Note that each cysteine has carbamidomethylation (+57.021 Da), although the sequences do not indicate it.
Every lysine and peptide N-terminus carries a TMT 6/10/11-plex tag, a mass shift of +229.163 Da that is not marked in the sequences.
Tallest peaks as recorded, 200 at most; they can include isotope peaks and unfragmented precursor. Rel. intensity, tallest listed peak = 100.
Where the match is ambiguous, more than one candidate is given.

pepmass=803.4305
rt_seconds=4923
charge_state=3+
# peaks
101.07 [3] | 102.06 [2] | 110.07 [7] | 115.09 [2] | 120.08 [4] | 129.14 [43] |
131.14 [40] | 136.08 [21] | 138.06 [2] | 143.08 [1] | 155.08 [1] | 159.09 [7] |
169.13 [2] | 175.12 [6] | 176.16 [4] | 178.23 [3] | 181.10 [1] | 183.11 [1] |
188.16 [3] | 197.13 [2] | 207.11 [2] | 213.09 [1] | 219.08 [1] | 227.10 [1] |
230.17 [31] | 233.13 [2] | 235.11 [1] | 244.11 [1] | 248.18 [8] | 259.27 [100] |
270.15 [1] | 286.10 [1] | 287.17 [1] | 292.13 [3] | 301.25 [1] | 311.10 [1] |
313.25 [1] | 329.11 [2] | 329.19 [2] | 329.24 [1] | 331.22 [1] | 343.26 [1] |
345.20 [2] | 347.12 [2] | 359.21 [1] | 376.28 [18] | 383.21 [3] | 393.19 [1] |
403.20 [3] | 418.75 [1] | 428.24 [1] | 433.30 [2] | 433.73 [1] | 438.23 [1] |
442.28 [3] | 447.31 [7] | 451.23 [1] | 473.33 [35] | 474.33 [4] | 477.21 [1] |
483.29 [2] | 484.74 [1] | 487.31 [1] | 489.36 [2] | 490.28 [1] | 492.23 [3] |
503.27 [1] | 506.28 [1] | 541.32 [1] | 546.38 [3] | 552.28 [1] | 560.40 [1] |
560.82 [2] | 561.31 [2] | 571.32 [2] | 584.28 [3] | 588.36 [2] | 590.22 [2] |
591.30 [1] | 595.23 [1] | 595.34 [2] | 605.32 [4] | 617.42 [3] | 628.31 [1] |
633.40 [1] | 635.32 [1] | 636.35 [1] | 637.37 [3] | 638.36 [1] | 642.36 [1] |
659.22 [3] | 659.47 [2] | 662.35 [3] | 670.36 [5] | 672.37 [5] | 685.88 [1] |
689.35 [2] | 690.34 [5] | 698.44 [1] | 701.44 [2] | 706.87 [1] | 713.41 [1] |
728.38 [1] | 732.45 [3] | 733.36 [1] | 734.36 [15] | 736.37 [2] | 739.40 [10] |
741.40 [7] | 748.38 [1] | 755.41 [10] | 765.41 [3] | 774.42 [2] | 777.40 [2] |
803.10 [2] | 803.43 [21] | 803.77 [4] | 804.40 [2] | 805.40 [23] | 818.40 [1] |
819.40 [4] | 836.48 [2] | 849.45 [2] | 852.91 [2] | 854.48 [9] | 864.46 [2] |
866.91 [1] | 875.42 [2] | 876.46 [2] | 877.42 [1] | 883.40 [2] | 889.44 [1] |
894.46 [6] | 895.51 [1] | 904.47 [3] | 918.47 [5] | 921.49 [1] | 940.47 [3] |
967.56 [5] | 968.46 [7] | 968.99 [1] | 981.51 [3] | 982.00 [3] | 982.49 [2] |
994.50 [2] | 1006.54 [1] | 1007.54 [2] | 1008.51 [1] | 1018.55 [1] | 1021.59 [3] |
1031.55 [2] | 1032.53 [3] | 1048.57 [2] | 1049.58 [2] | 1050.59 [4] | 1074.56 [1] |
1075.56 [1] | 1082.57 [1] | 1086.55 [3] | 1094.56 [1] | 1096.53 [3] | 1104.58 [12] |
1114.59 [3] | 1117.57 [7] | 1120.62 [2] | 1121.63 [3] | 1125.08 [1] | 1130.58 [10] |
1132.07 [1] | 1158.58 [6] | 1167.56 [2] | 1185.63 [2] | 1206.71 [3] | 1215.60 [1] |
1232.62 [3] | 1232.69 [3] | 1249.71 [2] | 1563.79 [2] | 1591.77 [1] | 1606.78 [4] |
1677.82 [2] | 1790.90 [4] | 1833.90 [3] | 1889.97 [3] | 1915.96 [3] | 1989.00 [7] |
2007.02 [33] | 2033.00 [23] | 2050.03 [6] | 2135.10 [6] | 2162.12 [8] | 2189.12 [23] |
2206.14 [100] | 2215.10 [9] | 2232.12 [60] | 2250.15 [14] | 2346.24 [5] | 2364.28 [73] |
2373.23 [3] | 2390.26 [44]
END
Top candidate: none found
Neutral mass: 2407.270 Da

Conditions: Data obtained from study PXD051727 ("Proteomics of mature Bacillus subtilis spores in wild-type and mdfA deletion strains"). Organism: Bacillus subtilis PY79. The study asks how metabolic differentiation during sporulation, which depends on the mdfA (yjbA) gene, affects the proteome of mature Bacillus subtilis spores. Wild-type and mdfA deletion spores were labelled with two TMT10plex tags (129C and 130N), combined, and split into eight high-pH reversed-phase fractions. Sample details: strain: PY79; material: mature spores; extract: high pH reversed-phase peptide fraction; fraction: 3. The sample was digested using trypsin. Data were collected on Orbitrap Fusion.